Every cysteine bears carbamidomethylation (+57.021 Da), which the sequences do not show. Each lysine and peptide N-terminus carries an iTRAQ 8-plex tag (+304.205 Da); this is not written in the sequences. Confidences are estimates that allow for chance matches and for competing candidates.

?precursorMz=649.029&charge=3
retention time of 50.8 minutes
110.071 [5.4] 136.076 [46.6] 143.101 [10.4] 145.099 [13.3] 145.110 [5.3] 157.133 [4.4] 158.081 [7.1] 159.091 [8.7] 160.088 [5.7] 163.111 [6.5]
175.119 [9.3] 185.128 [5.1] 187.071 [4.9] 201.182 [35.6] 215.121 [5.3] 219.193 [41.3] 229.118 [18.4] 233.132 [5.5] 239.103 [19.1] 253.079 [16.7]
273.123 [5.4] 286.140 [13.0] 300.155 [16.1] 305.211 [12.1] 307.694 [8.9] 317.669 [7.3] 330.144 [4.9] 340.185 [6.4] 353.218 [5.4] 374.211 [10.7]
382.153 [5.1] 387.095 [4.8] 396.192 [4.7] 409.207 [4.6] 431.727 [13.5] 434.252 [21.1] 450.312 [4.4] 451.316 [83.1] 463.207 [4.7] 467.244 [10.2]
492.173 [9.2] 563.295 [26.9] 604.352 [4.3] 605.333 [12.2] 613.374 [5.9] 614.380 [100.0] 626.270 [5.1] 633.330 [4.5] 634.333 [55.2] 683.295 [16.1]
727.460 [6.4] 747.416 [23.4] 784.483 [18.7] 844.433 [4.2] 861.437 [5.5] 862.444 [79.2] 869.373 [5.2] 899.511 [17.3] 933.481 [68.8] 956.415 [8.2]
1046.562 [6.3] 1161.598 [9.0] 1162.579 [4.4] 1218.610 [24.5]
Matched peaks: 136.076 [Imm-Y] | 157.133 [int(AL-CO)] | 185.128 [int(AL)] | 187.071 [int(DA)] | 229.118 [int(LD)] | 286.140 [int(LDG)] | 300.155 [int(ALD)] | 305.211 [tag ion] | 307.694 [y2++] | 434.252 [b1] | 451.316 [y1] | 563.295 [b2] | 614.380 [y2] | 634.333 [b3] | 727.460 [y3] | 747.416 [b4] | 784.483 [y4] | 844.433 [b5-H2O] | 862.444 [b5] | 899.511 [y5] | 933.481 [b6] | 1046.562 [b7] | 1161.598 [b8] | 1218.610 [b9]
Top candidate: EEALDALDGLYK
How sure: 0.99
Alternatives: none
PTMs: only the fixed ones
Formula: C73[13C]14H141N19[15N]2O28
Matched intensity: 65%
Organism: Penaeus vannamei
Measured neutral mass: 1944.065 Da
Stretches of unproven order: none

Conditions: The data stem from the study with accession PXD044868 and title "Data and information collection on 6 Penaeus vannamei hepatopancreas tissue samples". Biological source: Penaeus vannamei. Experimental condition: material: hepatopancreas; treatment: white spot syndrome virus infection; time: 12 h post infection. The digesting enzyme was trypsin. These spectra were measured on Q Exactive HF.